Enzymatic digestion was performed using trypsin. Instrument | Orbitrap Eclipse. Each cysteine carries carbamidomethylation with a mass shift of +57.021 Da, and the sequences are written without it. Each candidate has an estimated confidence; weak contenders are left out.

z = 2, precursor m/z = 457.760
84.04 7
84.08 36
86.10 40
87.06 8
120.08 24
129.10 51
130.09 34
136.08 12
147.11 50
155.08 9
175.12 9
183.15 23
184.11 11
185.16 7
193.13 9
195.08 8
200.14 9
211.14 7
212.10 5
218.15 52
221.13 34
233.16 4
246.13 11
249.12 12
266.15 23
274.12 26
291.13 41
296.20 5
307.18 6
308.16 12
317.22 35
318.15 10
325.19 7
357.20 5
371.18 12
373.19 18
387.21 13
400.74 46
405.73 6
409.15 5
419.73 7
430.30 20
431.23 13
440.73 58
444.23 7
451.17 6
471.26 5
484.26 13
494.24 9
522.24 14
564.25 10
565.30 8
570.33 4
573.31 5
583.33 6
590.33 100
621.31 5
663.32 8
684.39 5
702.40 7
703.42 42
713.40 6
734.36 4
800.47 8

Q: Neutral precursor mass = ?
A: From (m/z − 1.00728) × 2 we get 913.505 Da.

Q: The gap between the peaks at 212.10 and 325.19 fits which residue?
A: The residue mass of leucine or isoleucine (L/I) is 113.08, which matches the gap of 113.09.

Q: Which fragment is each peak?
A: 147.11 [y1]; 218.15 [y2]; 317.22 [y3]; 430.30 [y4]; 590.33 [y5]; 703.42 [y6]; 800.47 [y7]; 400.74 [y7(2+)]; 212.10 [b2]; 325.19 [b3]; 129.10 [y1-H2O]; 130.09 [y1-NH3]; 200.14 [y2-H2O]; 573.31 [y5-NH3]; 195.08 [b2-NH3]; 307.18 [b3-H2O]; 308.16 [b3-NH3]; 87.06 [a1]; 184.11 [a2]; 183.15 [internal-PL-CO]; 211.14 [internal-PL]; 246.13 [internal-LC-CO]; 274.12 [internal-LC]; 371.18 [internal-PLC]; 373.19 [internal-CLV]; 387.21 [internal-LCL]; 444.23 [internal-CLVA]; 484.26 [internal-PLCL]; 583.33 [internal-PLCLV]; 84.08 [imm. K-NH3]; 86.10 [imm. L/I]

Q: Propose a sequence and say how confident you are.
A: NPLCLVAK 0.99